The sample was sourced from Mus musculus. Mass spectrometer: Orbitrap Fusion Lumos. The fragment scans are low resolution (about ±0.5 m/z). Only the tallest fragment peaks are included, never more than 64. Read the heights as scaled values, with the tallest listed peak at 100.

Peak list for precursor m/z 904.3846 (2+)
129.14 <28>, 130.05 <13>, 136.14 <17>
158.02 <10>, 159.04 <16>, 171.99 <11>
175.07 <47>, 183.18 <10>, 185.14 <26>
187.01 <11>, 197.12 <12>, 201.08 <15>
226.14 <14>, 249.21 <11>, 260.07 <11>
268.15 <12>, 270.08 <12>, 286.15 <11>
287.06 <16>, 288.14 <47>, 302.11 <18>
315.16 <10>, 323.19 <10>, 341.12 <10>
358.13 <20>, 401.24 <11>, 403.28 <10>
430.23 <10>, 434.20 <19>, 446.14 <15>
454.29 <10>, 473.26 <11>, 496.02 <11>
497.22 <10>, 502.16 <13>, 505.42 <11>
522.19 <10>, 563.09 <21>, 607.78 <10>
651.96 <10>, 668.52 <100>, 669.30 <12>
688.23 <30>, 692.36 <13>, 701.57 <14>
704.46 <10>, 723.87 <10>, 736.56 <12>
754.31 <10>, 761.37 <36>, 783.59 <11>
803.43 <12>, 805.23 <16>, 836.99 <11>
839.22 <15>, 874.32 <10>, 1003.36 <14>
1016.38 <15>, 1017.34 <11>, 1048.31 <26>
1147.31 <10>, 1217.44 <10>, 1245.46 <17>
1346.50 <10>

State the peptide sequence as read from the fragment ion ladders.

Precursor m/z = 904.3846, charge = 2+, neutral mass = 1806.755 Da.

y ions read from the C-terminal end; the starting point is water plus a proton (19.018):
y1 175.07: +156.05 = R
y3 434.20: +259.13 = a gap (could be C + R, or K/Q + M, in either order)
y4 563.09: +128.89 = E
y5 692.36: +129.27 = E
y6 805.23: +112.87 = L/I
y8 1048.31: +243.08 = a gap (could be D + K/Q, or E + N, or G + W, or R + S, in either order)
Taking the last y ion from MH+ leaves 759.45 = unidentified residues

b series, read from the N-terminus, starting from a proton (1.007):
b ion 171.99: +170.98 = a gap (could be G + N, in either order)
b ion 287.06: +115.07 = D
b ion 358.13: +71.07 = A
b ion 473.26: +115.13 = D
b ion 874.32: +401.06 = unidentified residues
b ion 1003.36: +129.04 = E
b ion 1245.46: +242.10 = a gap (could be E + L/I, or K/Q + N, in either order)

Given the precursor mass, the b ion at 473.26 and the y ion at 1048.31 break bonds that are 287.20 apart: a gap (could be M + R, or T + W, in either order)
Given the precursor mass, the b ion at 874.32 and the y ion at 1048.31 break bonds that are 113.86 apart: N

Partial sequence: [170.98]DAD[287.20]NELEE[259.13]R. I and L are not distinguished.

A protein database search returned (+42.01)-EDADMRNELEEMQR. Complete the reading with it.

170.98 Da is (+42.01)-E, whose residues add up to 171.053.
287.20 Da is MR, whose residues add up to 287.142.
259.13 Da is MQ, whose residues add up to 259.099.
The whole peptide comes to 1806.751 Da, against 1806.755 measured.

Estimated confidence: firm, 99%
Fragment ions:
y1-NH3 158.02
b1 171.99
y1 175.07
y2-NH3 286.15
b2 287.06
b3 358.13
y3 434.20
b4 473.26
y4 563.09
y10²⁺ 668.52
b11²⁺ 688.23
y5 692.36
y12²⁺ 761.37
y6 805.23
b7 874.32
b8 1003.36
y8 1048.31
a10 1217.44
b10 1245.46
a11 1346.50